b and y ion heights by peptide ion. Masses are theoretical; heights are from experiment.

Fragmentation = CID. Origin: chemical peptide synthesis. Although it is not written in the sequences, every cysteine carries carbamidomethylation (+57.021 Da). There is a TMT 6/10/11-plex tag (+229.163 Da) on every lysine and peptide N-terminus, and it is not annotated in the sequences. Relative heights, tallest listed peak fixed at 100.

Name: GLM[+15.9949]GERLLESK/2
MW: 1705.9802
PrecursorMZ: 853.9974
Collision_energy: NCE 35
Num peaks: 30
287.192 2 b1
376.276 13 y1
400.276 5 b2
445.242 1 b6++
463.308 100 y2
487.813 14 y6++
501.784 1 b7++
547.311 3 b3
552.335 2 y7++
558.326 1 b8++
580.845 7 y8++
592.350 17 y3
604.333 4 b4
622.847 13 b9++
654.363 2 y9++
666.363 7 b10++
705.434 12 y4
710.905 6 y10++
733.375 22 b5
818.518 17 y5
889.476 10 b6
974.620 41 y6
1002.560 2 b7
1103.662 4 y7
1115.644 10 b8
1160.684 7 y8
1244.687 78 b9
1307.719 4 y9
1331.719 10 b10
1420.803 1 y10

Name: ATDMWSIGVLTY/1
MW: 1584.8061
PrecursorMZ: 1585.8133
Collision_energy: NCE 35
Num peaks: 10
517.282 22 b3
648.322 15 b4
834.402 28 b5
921.434 35 b6
1034.518 41 b7
1091.539 61 b8
1190.608 100 b9
1285.613 2 y11
1303.692 74 b10
1404.740 40 b11

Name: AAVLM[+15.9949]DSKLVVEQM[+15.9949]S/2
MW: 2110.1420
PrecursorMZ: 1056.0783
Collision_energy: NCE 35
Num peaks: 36
301.207 1 b1
372.244 9 b2
381.144 2 y3
471.313 18 b3
510.186 3 y4
584.397 12 b4
609.255 7 y5
633.352 2 y9++
645.878 5 b8++
690.866 2 y10++
702.420 14 b9++
708.323 3 y6
731.432 7 b5
751.954 51 b10++
764.383 1 y11++
801.489 50 b11++
820.925 7 y12++
821.407 4 y7
846.459 57 b6
866.010 55 b12++
870.460 2 y13++
905.978 3 y14++
930.039 70 b13++
933.491 11 b7
1003.557 100 b14++
1178.665 6 y8
1265.697 37 y9
1290.749 8 b8
1380.724 4 y10
1403.833 8 b9
1502.902 15 b10
1527.760 3 y11
1601.970 10 b11
1640.844 3 y12
1731.013 5 b12
1810.949 2 y14

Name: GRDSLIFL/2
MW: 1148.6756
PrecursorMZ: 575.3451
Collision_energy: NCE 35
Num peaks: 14
279.170 41 y2
287.192 1 b1
323.180 9 b4++
379.722 16 b5++
392.254 2 y3
436.264 57 b6++
443.293 3 b2
509.798 100 b7++
558.320 22 b3
592.370 2 y5
645.352 1 b4
758.436 11 b5
871.520 33 b6
1018.588 4 b7

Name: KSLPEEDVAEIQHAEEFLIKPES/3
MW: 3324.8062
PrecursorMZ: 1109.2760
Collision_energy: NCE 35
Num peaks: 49
507.323 8 b5++
571.845 12 b6++
587.428 21 b1
629.358 54 b7++
674.460 8 b2
678.892 33 b8++
689.403 71 y4
714.411 46 b9++
764.914 12 y11++
778.932 100 b10++
787.544 25 b3
802.487 38 y5
828.943 12 y12++
835.474 54 b11++
884.597 12 b4
885.485 12 y13++
899.504 79 b12++
915.571 50 y6
950.007 4 y14++
968.033 75 b13++
985.525 25 y15++
1003.552 71 b14++
1013.640 29 b5
1035.059 46 y16++
1062.640 46 y7
1068.073 83 b15++
1092.573 17 y17++
1132.594 58 b16++
1142.682 12 b6
1157.094 8 y18++
1191.682 25 y8
1206.128 63 b17++
1257.709 29 b7
1262.670 92 b18++
1270.142 12 y20++
1319.212 96 b19++
1320.725 79 y9
1326.684 8 y21++
1356.777 17 b8
1370.200 8 y22++
1391.762 42 y10
1427.815 12 b9
1497.841 8 b20++
1528.821 25 y11
1556.857 21 b10
1656.879 4 y12
1669.941 17 b11
1769.964 4 y13
1798.000 21 b12

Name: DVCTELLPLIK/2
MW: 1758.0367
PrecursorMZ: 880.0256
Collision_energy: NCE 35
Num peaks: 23
345.197 11 b1
376.276 31 y1
444.266 7 b2
489.360 17 y2
527.857 2 y7++
602.444 3 y3
604.296 8 b3
658.396 2 y9++
699.497 100 y4
705.344 8 b4
707.931 7 y10++
812.581 20 y5
834.386 34 b5
925.665 18 y6
947.471 54 b6
1054.707 6 y7
1060.555 98 b7
1155.755 9 y8
1157.607 3 b8
1270.691 11 b9
1315.786 13 y9
1383.776 15 b10
1414.854 6 y10

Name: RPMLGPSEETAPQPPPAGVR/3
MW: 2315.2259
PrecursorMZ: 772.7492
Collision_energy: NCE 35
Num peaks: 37
250.153 1 y5++
298.679 3 y6++
331.209 2 y3
347.206 11 y7++
386.271 4 b1
392.739 2 b5++
402.246 2 y4
459.761 8 y9++
484.781 2 b7++
495.280 1 y10++
499.299 7 y5
549.302 11 b8++
596.352 11 y6
614.365 22 b3
664.348 43 b10++
693.404 85 y7
699.866 100 b11++
718.362 2 y14++
727.449 10 b4
748.392 4 b12++
795.400 1 y16++
812.422 55 b13++
821.463 5 y8
860.948 2 b14++
918.516 62 y9
965.988 3 y19++
968.555 2 b7
989.553 6 y10
1022.030 2 b18++
1071.564 4 b19++
1090.600 4 y11
1097.598 2 b8
1219.643 1 y12
1226.640 2 b9
1327.688 3 b10
1398.725 13 b11
1623.836 2 b13

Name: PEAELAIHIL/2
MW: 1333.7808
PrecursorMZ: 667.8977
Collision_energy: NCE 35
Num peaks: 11
382.245 4 y3
456.266 1 b2
495.329 1 y4
545.808 100 b8++
566.366 1 y5
602.350 39 b9++
656.345 2 b4
769.429 2 b5
840.466 11 b6
953.551 31 b7
1090.609 1 b8